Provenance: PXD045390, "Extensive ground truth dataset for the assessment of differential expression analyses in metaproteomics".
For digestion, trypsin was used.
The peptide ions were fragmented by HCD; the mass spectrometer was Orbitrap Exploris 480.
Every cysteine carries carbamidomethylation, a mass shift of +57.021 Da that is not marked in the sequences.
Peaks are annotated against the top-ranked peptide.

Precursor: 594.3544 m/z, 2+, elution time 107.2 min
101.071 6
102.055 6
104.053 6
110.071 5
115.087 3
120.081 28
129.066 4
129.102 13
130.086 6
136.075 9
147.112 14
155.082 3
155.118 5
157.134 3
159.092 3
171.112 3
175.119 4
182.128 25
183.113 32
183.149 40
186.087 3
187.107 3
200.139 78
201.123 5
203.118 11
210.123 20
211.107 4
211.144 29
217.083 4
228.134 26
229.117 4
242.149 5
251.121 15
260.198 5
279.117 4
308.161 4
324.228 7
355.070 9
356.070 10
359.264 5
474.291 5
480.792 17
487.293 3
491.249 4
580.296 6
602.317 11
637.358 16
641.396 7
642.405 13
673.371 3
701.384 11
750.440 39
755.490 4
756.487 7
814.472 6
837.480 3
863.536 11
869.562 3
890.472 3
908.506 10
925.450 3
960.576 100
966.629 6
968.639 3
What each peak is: [(147.11, "y1"), (260.20, "y2"), (359.26, "y3"), (474.29, "y4"), (637.36, "y5"), (750.44, "y6"), (863.54, "y7"), (960.58, "y8"), (480.79, "y8++"), (228.13, "b2"), (129.10, "y1-H2O"), (130.09, "y1-NH3"), (210.12, "b2-H2O"), (211.11, "b2-NH3"), (308.16, "b3-NH3"), (101.07, "a1"), (200.14, "a2"), (183.15, "internal-PI-CO"), (211.14, "internal-PI"), (324.23, "internal-PII"), (487.29, "internal-PIIY"), (491.25, "internal-IYDV"), (602.32, "internal-PIIYD"), (701.38, "internal-PIIYDV"), (136.08, "imm(Y)")]
Suggested sequence: QVPIIYDVLK [very strong]
Calculated mass: 1186.6962 Da; Explained intensity: 63%; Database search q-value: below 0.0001; Precursor neutral mass: 1186.694 Da; Order not fixed by the main ion series: Q1-V2